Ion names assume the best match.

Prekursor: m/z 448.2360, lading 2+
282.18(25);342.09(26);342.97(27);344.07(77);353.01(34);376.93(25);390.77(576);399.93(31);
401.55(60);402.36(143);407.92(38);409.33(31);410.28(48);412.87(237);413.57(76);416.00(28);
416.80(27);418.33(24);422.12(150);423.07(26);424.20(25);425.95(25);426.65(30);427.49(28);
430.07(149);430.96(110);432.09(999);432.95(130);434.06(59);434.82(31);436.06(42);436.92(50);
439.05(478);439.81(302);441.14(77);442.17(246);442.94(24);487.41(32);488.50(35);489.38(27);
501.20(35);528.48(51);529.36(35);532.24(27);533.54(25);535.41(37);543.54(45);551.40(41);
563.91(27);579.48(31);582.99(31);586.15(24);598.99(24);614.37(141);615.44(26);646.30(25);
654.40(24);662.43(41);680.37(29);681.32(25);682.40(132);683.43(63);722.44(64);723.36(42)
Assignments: y7++ 390.77, y4 410.28, p-H2O++ 439.05, y6 or b6 614.37
Best hit: DR(+10)GFGAPR(+10)
Estimated confidence: high, 95%
PTMs: a heavy SILAC label on R2 and a heavy SILAC label on R8
Formula: C25[13C]12H58N6[15N]8O11
Theoretical neutral mass: 894.4575 Da
Precursor error: -0.0 ppm
Bond coverage: 2 of 7
Observed mass: 894.457 Da
Order taken from the database: R2-F4, G5-R8

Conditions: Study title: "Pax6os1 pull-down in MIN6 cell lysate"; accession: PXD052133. Material from Mus musculus was analysed. Sample conditions: strain: MIN6; material: cell lysate; treatment: RNA pull-down; bait: Pax6os1 (heavy) mixed with Slc16a1 3' UTR control (light). The protease here was trypsin. The measurements used Orbitrap Fusion as the mass spectrometer and CID for fragmentation. Low-resolution MS/MS; allow 0.5 m/z on fragment masses.